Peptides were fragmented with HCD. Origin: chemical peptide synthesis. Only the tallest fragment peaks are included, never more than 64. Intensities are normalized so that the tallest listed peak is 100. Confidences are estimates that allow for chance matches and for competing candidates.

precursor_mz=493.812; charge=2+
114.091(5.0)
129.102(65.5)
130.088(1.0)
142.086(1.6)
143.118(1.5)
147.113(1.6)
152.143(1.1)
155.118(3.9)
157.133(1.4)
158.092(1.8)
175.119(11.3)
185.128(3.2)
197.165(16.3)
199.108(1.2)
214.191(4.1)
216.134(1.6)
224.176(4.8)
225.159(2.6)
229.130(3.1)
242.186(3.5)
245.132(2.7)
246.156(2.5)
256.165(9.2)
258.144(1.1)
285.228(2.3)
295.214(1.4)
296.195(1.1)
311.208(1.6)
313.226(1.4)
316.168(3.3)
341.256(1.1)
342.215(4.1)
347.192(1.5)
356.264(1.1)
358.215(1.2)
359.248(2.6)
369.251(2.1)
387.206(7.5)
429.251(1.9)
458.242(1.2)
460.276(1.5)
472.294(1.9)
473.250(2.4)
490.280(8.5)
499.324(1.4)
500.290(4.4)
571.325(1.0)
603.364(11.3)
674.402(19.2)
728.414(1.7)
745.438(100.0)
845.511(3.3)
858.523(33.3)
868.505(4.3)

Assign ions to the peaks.
int. IA-CO (157.13), y1-NH3 (158.09), y1 (175.12), int. IA (185.13), a2 (214.19), b2-H2O (224.18), b2-NH3 (225.16), y2-NH3 (229.13), b2 (242.19), int. LM (245.13), y2 (246.16), int. IAA (256.17), a3 (285.23), b3-H2O (295.21), b3-NH3 (296.20), b3 (313.23), int. ALM (316.17), y3-NH3 (342.22), int. LML (358.22), int. IAAL (369.25), int. AALM (387.21), int. ALML (429.25), y4-NH3 (473.25), y4 (490.28), y5 (603.36), y6 (674.40), y7-NH3 (728.41), y7 (745.44), y8 (858.52)

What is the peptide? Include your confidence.
KIAALMLAR, secure